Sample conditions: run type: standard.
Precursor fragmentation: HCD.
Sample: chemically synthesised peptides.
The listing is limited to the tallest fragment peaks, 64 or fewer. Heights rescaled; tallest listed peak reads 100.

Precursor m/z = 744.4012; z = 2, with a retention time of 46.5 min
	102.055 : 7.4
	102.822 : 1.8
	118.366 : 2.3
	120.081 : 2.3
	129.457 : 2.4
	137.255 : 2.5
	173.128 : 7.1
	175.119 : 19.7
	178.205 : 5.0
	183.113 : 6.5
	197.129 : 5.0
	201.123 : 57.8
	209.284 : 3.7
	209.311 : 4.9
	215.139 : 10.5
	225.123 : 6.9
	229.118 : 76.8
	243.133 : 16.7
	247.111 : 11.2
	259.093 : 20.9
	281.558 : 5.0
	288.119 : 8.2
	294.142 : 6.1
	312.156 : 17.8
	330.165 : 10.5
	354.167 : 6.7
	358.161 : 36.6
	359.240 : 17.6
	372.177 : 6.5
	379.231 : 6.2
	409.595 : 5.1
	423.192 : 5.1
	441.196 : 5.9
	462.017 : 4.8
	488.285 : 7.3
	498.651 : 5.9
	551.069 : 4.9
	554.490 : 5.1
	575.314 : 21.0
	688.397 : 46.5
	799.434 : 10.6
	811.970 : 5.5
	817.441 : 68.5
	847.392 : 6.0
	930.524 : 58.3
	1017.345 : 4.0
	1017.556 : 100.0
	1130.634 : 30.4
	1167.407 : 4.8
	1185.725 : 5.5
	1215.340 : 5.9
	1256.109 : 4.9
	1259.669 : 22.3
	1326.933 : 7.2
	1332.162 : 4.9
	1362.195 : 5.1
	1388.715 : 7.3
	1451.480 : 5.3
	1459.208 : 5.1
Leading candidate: VEELSLELSEALR
Conf.: 99%
Other contenders: none in contention
Mods: none
Formula: C64H110N16O24
Precursor error: -0.0 ppm
Explained intensity: 75%
Bond coverage: 11 of 12
Stretches of unproven order: A11-L12
Explained peaks: 175.119 y1 | 359.240 y3 | 488.285 y4 | 575.314 y5 | 688.397 y6 | 817.441 y7 | 930.524 y8 | 1017.556 y9 | 1130.634 y10 | 1388.715 y12 | 229.118 b2 | 358.161 b3 | 799.434 y7-18 | 201.123 a2 | 330.165 a3 | 215.139 internal-EL-28 | 225.123 internal-EL-18 | 243.133 internal-EL | 259.093 internal-EE | 288.119 internal-SEA | 354.167 internal-EEL-18 | 372.177 internal-EEL | 102.055 imm. E